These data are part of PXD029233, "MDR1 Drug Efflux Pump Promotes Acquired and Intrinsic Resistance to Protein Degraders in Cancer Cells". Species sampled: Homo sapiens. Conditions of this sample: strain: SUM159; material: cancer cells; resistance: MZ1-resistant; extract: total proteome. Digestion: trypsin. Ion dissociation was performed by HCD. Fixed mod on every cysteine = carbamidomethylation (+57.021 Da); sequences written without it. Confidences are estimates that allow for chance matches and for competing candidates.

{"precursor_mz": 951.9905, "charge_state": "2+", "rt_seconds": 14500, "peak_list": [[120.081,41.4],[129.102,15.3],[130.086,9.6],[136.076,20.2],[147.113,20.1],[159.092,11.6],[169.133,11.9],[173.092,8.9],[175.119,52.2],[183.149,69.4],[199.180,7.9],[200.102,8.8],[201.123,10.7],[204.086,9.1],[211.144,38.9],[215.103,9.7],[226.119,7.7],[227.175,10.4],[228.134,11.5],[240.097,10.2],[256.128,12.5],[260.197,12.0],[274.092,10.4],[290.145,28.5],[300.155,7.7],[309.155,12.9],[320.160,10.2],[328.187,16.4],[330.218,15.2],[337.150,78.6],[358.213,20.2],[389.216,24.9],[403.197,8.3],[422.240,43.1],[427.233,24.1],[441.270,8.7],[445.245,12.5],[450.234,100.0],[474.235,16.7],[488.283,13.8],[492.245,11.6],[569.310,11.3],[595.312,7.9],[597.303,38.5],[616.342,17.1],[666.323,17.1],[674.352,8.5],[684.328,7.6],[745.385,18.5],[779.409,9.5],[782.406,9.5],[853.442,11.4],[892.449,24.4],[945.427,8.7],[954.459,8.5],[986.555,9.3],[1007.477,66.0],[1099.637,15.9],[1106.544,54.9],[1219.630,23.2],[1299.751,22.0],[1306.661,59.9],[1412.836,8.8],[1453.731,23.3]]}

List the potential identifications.
[-17.0265]-QQPLFSLVDFEQVVDR
Chance of being right: 90%

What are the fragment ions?
y1+ 175.119, y2+ 290.145, y3+ 389.216, y4+ 488.283, y5+ 616.342, y6+ 745.385, y7+ 892.449, y8+ 1007.477, y9+ 1106.544, y10+ 1219.630, y11+ 1306.661, y12+ 1453.731, b2+ 240.097, b3+ 337.150, b4+ 450.234, b5+ 597.303, b6+ 684.328, b6-H2O+ 666.323, b7-H2O+ 779.409, a3+ 309.155, a4+ 422.240, a5+ 569.310, internal PL-CO 183.149, internal SL 201.123, internal PL 211.144, internal VD 215.103, internal QP 226.119, internal QV 228.134, internal LVD 328.187, internal PLF 358.213, internal PLFS 445.245, immonium F 120.081